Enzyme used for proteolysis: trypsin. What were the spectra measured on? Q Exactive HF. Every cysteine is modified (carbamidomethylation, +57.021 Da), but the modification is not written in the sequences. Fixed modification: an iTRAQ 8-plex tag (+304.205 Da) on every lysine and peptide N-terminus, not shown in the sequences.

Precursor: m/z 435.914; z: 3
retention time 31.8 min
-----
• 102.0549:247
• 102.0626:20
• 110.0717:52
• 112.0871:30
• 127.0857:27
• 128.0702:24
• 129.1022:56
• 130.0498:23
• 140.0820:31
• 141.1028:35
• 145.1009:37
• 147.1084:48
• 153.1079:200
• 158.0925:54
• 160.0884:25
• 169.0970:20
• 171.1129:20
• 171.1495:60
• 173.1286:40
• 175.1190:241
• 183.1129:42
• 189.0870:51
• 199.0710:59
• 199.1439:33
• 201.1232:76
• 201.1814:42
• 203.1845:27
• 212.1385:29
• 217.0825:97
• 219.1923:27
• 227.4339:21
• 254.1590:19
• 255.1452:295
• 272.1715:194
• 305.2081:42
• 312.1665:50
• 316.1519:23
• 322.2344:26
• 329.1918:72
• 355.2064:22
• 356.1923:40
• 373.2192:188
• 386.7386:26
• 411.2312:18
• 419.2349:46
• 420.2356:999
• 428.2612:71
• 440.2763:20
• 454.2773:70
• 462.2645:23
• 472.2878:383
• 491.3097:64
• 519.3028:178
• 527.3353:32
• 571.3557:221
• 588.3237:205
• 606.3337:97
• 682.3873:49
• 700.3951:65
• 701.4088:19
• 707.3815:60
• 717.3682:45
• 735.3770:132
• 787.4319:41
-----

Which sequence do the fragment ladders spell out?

The precursor's neutral mass is 1304.720 Da, given m/z 435.914 and charge 3+.

Starting from water plus a proton (19.018), the y series reads from the C-terminus:
y1 175.1190: +156.1012 = R
y2 272.1715: +97.0525 = P
y3 373.2192: +101.0477 = T
y4 472.2878: +99.0686 = V
y5 571.3557: +99.0679 = V
y6 700.3951: +129.0394 = E
y7 787.4319: +87.0368 = S
From the last y ion to the whole peptide (MH+): 518.30 = a gap (could be D + V, after taking off the terminal +304.21, in either order)

b-ion ladder, read starting at the N-terminus, from a single proton (1.007):
b1 420.2356: +419.2283 = D with the terminal +304.21
b2 519.3028: +99.0672 = V
b3 606.3337: +87.0309 = S
b4 735.3770: +129.0433 = E

The spectrum matches DVSEVVTPR, whose calculated mass is 1304.724 Da.

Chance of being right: 99%
Assigned peaks: 175.1190 [y1]; 272.1715 [y2]; 373.2192 [y3]; 472.2878 [y4]; 571.3557 [y5]; 700.3951 [y6]; 787.4319 [y7]; 420.2356 [b1]; 519.3028 [b2]; 606.3337 [b3]; 735.3770 [b4]; 158.0925 [y1-NH3]; 254.1590 [y2-H2O]; 255.1452 [y2-NH3]; 355.2064 [y3-H2O]; 356.1923 [y3-NH3]; 454.2773 [y4-H2O]; 682.3873 [y6-H2O]; 588.3237 [b3-H2O]; 717.3682 [b4-H2O]; 491.3097 [a2]; 171.1495 [internal-VV-CO]; 173.1286 [internal-VT-CO]; 183.1129 [internal-VT-H2O]; 189.0870 [internal-SE-CO]; 199.0710 [internal-SE-H2O]; 199.1439 [internal-VV]; 201.1232 [internal-VT]; 217.0825 [internal-SE]; 316.1519 [internal-VSE]; 102.0549 [imm(E)]; 112.0871 [imm(R-NH3)]